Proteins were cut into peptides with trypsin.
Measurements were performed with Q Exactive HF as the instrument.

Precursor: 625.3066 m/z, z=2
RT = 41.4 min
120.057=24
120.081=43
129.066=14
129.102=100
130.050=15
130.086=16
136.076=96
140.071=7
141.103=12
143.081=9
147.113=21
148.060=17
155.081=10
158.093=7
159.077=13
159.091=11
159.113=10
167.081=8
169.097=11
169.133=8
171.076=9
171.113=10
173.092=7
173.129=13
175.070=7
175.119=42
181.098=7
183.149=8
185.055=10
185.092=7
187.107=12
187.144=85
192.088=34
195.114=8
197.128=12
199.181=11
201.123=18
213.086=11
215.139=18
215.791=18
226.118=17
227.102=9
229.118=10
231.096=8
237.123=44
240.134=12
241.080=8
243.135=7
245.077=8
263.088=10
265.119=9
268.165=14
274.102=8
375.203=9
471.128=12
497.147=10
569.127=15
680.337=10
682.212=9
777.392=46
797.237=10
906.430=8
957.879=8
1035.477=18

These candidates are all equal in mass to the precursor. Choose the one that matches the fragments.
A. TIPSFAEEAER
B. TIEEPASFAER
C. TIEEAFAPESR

Answer B: TIEEPASFAER. Ion types: b and y; matched: 4 for A, 7 for B and 5 for C.

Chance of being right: 0.99
Matched peaks:
imm(F)	120.081
y1-NH3	158.093
y1	175.119
a2	187.144
b2-H2O	197.128
b2	215.139
y3	375.203
y6	680.337
y7	777.392
y8	906.430
y9	1035.477